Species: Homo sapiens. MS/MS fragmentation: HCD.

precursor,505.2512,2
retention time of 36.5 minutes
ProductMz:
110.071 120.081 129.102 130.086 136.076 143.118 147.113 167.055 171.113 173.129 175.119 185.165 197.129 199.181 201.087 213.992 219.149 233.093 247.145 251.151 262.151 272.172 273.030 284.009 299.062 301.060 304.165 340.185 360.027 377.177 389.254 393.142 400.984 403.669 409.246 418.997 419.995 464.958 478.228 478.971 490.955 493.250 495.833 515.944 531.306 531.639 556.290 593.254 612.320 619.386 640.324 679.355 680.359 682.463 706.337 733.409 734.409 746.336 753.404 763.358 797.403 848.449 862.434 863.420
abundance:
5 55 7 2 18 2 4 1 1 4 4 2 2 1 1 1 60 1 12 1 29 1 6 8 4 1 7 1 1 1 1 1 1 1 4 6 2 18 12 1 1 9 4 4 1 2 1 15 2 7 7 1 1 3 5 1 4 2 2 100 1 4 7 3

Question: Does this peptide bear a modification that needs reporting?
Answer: No, none.

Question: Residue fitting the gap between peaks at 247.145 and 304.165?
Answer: The residue mass of glycine (G) is 57.021, which matches the gap of 57.020.

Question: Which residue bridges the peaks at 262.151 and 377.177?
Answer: A residue mass of 115.027, that of aspartate (D), matches the observed gap of 115.026.

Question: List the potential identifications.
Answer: FVGLDTDSR [99%]

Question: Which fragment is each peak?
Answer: F immonium (120.081); int(GL-CO) (143.118); int(GL) (171.113); y1 (175.119); a2 (219.149); b2 (247.145); y2 (262.151); b3 (304.165); y3 (377.177); y4 (478.228); y5 (593.254); y6 (706.337); y7-NH3 (746.336); y7 (763.358); y8 (862.434)

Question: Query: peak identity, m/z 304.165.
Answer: mz=304.165; ion=b3; description=the first 3 residues (FVG), charge 1+

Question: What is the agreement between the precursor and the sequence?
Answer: A theoretical m/z of 505.2511 puts the error at +0.2 ppm.

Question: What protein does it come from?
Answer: Trafficking protein particle complex subunit 9 (TRAPPC9, Q96Q05), residues 187 to 195.

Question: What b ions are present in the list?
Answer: b2 and b3.